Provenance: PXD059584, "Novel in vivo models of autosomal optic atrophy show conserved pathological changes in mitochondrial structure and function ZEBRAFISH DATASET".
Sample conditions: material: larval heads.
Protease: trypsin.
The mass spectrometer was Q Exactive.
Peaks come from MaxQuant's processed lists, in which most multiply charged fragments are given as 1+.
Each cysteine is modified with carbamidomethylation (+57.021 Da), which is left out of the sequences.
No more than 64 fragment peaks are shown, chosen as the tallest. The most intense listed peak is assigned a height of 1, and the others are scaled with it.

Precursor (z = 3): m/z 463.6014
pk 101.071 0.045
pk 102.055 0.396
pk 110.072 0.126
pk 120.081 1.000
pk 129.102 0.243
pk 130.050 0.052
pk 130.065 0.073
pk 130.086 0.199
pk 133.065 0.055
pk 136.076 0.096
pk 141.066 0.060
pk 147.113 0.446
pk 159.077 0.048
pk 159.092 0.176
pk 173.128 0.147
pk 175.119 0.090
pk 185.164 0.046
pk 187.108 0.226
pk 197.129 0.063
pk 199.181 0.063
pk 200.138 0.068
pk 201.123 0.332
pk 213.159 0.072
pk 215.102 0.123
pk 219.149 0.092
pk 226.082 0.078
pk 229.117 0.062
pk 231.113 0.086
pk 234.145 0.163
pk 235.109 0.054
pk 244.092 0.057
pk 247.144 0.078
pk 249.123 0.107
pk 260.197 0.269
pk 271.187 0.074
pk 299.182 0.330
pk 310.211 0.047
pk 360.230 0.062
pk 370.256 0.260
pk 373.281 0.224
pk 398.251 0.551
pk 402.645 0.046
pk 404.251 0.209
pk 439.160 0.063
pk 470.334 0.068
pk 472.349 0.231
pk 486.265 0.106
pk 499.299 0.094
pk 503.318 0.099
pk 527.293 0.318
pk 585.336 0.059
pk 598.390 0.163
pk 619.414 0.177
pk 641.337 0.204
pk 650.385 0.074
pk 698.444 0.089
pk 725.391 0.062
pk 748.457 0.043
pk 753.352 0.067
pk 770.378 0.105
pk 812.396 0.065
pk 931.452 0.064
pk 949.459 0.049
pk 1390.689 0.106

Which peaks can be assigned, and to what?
[(147.113, "y_1"), (260.197, "y_2"), (373.281, "y_3"), (472.349, "y_4"), (619.414, "y_5"), (310.211, "y_5²⁺"), (748.457, "y_6"), (299.182, "b_3"), (398.251, "b_4"), (527.293, "b_5"), (641.337, "b_6"), (770.378, "b_7"), (129.102, "y_1-H2O"), (130.086, "y_1-NH3"), (753.352, "b_7-NH3"), (271.187, "a_3"), (370.256, "a_4"), (499.299, "a_5"), (185.164, "internal VL-CO"), (201.123, "internal VE-CO"), (213.159, "internal VL"), (219.149, "internal FV-CO"), (226.082, "internal EN-H2O"), (229.117, "internal VE"), (244.092, "internal EN"), (247.144, "internal FV"), (360.230, "internal FVL"), (102.055, "imm. E"), (120.081, "imm. F")]

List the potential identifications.
- RAAVENEFVLLK 99%